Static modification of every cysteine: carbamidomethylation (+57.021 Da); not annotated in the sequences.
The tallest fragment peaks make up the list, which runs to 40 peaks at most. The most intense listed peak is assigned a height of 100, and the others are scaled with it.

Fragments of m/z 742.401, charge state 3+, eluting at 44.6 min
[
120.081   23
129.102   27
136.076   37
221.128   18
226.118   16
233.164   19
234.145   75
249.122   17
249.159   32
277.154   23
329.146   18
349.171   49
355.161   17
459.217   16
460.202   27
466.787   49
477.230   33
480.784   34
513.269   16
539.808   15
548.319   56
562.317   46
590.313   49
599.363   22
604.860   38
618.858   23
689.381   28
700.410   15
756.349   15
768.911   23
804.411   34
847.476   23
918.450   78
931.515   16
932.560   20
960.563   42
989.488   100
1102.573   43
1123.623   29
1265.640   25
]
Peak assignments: 234.145 -> y2; 349.171 -> y3; 477.230 -> y4; 590.313 -> y5; 689.381 -> y6; 804.411 -> y7; 918.450 -> y8; 989.488 -> y9; 1102.573 -> y10; 1265.640 -> y11; 599.363 -> b5; 700.410 -> b6; 847.476 -> b7; 960.563 -> b8; 480.784 -> b8^2+; 1123.623 -> b9; 562.317 -> b9^2+; 618.858 -> b10^2+; 768.911 -> b13^2+; 129.102 -> y1-18; 459.217 -> y4-18; 460.202 -> y4-17; 221.128 -> internal-TF-28; 249.122 -> internal-TF; 249.159 -> internal-LY-28; 277.154 -> internal-LY; 329.146 -> internal-NDV; 120.081 -> imm(F); 136.076 -> imm(Y)
ID: SNRKLTFLYLANDVIQN(+0.98)SK
ID confidence: 98%
Could also be: none
Modified residues: deamidation on N17
Molecular formula: C99H161N27O31
Intensity explained: 79%
Precursor neutral mass: 2224.181 Da

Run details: The biological source of the sample is Homo sapiens. enzyme=trypsin. Tandem mass spectra were obtained by HCD.